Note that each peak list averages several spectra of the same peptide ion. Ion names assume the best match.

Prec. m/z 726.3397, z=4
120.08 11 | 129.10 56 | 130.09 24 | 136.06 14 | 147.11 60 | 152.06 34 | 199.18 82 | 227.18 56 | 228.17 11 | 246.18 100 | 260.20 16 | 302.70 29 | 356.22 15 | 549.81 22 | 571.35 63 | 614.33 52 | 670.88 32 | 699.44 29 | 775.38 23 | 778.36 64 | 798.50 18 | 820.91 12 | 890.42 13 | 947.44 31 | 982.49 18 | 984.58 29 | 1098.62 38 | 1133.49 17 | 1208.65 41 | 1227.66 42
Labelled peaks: y(1) +K at 147.11, y(2) +I at 260.20, y(7) at 775.38, y(8) +D at 890.42, y(9) +G at 947.44, y(11) +GE at 1133.49, b(15)²⁺ at 778.36, y(1)-H2O at 129.10, y(1)-NH3 at 130.09
Peptide call: KLESTC(+57.02)GAVVHSGDNLTGEGDGDDEVIK
Match probability: 0.90
Molecular formula: C118H192N34O49S
Order taken from the database: K1-N15, L16-T17, G18-E19, G22-V26

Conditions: Sample: Escherichia coli. Acquired with HCD fragmentation.